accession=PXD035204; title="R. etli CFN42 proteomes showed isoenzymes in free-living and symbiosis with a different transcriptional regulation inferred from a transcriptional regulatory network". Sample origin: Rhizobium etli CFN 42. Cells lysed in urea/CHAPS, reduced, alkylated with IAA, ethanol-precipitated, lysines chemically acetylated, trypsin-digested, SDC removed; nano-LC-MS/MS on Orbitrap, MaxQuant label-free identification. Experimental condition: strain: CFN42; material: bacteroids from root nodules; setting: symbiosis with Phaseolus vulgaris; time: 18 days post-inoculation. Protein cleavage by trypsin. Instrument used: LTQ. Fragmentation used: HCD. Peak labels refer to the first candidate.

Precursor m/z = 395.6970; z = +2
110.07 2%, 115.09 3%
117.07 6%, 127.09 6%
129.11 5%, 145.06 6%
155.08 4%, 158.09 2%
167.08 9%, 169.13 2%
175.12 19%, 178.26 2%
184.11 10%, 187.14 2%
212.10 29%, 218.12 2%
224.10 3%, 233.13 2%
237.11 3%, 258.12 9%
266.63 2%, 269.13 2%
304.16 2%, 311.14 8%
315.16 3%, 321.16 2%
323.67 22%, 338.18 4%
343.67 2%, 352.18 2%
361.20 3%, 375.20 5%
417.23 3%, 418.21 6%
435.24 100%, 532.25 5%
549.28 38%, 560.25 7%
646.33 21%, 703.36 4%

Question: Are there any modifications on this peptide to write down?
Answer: No.

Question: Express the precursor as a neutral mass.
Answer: 789.379 Da = 2 × (m/z − 1.00728).

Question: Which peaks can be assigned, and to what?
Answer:
- y3, 435.24
- y4, 549.28
- int. PN, 212.10
- y5(2+), 323.67
- y5, 646.33
- y1, 175.12
- int. PN-28, 184.11
- b2, 145.06
- a2, 117.07
- int. GP-28, 127.09
- y3-17, 418.21
- y4-17, 532.25
- y6, 703.36
- y2, 338.18
- int. GP, 155.08
- y3-18, 417.23
- y5-17(2+), 315.16
- b3-18, 224.10
- y6(2+), 352.18
- int. GPN, 269.13
- y4-17(2+), 266.63
- y2-17, 321.16
- y6-17(2+), 343.67
- y1-17, 158.09

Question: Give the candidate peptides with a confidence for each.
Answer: SGPNPYR
Confidence: confident, 99%

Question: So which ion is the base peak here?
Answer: m/z 435.24 corresponds to y3, i.e. the last 3 residues (PYR), charge 1+.

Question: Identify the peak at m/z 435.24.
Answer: The ion observed at m/z 435.24 is y3. It represents the last 3 residues (PYR), charge 1+.

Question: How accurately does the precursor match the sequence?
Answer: Computed m/z 395.6958, giving +3.2 ppm error.

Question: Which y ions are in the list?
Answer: y1, y2, y3, y4, y5 and y6.